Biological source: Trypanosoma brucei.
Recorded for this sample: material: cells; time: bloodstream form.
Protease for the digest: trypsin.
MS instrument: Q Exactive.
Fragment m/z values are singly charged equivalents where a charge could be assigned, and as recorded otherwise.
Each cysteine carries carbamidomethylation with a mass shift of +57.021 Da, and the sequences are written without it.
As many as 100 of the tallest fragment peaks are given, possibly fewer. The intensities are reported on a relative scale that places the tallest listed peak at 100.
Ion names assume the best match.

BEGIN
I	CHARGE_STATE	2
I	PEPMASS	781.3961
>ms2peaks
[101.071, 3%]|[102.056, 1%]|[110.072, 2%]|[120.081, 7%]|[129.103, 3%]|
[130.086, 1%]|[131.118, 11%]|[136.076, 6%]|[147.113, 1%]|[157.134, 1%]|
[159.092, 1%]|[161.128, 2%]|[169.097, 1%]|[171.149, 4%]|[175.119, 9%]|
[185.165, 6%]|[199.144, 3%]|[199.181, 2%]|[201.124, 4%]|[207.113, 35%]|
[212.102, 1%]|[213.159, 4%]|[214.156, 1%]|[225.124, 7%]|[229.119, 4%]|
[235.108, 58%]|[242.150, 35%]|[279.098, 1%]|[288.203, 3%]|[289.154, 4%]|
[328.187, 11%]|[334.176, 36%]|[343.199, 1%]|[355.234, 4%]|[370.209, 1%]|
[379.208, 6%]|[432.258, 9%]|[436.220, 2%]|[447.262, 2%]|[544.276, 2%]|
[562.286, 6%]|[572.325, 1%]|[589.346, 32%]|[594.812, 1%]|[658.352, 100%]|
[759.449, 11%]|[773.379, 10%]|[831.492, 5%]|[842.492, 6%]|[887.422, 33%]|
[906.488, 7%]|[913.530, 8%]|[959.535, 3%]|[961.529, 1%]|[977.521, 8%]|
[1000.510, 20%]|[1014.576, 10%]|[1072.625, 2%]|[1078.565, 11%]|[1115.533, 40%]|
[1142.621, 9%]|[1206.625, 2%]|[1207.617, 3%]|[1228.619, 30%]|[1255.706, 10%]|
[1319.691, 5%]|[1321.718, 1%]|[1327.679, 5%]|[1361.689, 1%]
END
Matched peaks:
y1 +R: 175.119
y2 +L: 288.203
y4 +GS: 432.258
y6 +PE: 658.352
y7 +D: 773.379
y8 +N: 887.422
y9 +I: 1000.510
y10 +D: 1115.533
y11 +L: 1228.619
y12 +V: 1327.679
b2 +SF: 235.108
b3 +V: 334.176
b4 +L: 447.262
b5 +D: 562.286
b5-H2O: 544.276
a2: 207.113
internal-VL-CO: 185.165
internal-SL: 201.124
internal-VL: 213.159
internal-LD: 229.119
internal-VLD: 328.187
Imm-E: 102.056
Imm-F: 120.081
Putative peptide: SFVLDINDPEGSLR
Probability correct: 99%
Also possible: none found
Chemical formula: C68H108N18O24
Calculated monoisotopic mass: 1560.7784 Da
Precursor mass error: -0.5 ppm
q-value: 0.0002
Taxon: Trypanosoma brucei
Observed mass: 1560.778 Da
Stretches of unproven order: S1-F2, P9-E10, G11-S12